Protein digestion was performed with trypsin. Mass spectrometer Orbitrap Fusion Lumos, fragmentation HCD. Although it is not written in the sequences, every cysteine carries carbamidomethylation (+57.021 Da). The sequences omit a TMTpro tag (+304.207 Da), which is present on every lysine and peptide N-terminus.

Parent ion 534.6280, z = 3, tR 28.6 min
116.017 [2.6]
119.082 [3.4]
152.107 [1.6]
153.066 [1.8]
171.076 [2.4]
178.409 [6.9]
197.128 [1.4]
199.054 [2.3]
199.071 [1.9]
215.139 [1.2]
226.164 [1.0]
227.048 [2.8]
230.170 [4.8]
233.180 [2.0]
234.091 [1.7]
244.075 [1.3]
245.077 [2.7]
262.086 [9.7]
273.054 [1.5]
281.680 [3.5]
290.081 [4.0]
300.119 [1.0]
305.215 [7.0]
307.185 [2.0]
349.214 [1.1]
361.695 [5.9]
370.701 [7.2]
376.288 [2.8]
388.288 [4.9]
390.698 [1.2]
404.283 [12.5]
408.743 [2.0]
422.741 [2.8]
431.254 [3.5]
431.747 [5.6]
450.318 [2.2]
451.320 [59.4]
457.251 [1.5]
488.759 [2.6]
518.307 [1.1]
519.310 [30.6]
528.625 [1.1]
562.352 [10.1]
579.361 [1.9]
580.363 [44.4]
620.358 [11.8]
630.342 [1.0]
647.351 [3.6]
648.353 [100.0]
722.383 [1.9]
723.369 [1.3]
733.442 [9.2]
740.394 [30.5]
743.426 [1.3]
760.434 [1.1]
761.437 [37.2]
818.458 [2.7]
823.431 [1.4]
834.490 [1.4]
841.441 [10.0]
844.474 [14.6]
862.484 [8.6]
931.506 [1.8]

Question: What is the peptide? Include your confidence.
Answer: VDELTCEK
Confidence: near certain, 99%

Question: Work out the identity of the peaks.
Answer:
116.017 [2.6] ?
119.082 [3.4] ?
152.107 [1.6] ?
153.066 [1.8] ?
171.076 [2.4] ?
178.409 [6.9] ?
197.128 [1.4] int(LT-H2O)
199.054 [2.3] ?
199.071 [1.9] ?
215.139 [1.2] int(LT)
226.164 [1.0] y1++
227.048 [2.8] ?
230.170 [4.8] ?
233.180 [2.0] ?
234.091 [1.7] int(TC-CO)
244.075 [1.3] int(TC-H2O)
245.077 [2.7] int(DE)
262.086 [9.7] int(TC)
273.054 [1.5] ?
281.680 [3.5] y2-H2O++
290.081 [4.0] int(CE)
300.119 [1.0] ?
305.215 [7.0] cleaved tag
307.185 [2.0] ?
349.214 [1.1] ?
361.695 [5.9] y3-H2O++
370.701 [7.2] y3++
376.288 [2.8] a1
388.288 [4.9] ?
390.698 [1.2] ?
404.283 [12.5] b1
408.743 [2.0] ?
422.741 [2.8] ?
431.254 [3.5] ?
431.747 [5.6] ?
450.318 [2.2] ?
451.320 [59.4] y1
457.251 [1.5] ?
488.759 [2.6] ?
518.307 [1.1] ?
519.310 [30.6] b2
528.625 [1.1] parent-H2O+++
562.352 [10.1] y2-H2O
579.361 [1.9] ?
580.363 [44.4] y2
620.358 [11.8] a3
630.342 [1.0] b3-H2O
647.351 [3.6] ?
648.353 [100.0] b3
722.383 [1.9] y3-H2O
723.369 [1.3] y3-NH3
733.442 [9.2] a4
740.394 [30.5] y3
743.426 [1.3] b4-H2O
760.434 [1.1] ?
761.437 [37.2] b4
818.458 [2.7] ?
823.431 [1.4] y4-H2O
834.490 [1.4] a5
841.441 [10.0] y4
844.474 [14.6] b5-H2O
862.484 [8.6] b5
931.506 [1.8] ?

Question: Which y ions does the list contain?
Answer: y1, y2, y3 and y4.

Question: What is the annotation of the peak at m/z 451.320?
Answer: The signal at m/z 451.320 is annotated y1: the last residue (K), charge 1+.

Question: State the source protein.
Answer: C-Jun-amino-terminal kinase-interacting protein 4 (SPAG9, O60271), residues 438 to 445.

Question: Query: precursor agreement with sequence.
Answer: The calculated value is m/z 534.6282, and the resulting error is -0.4 ppm.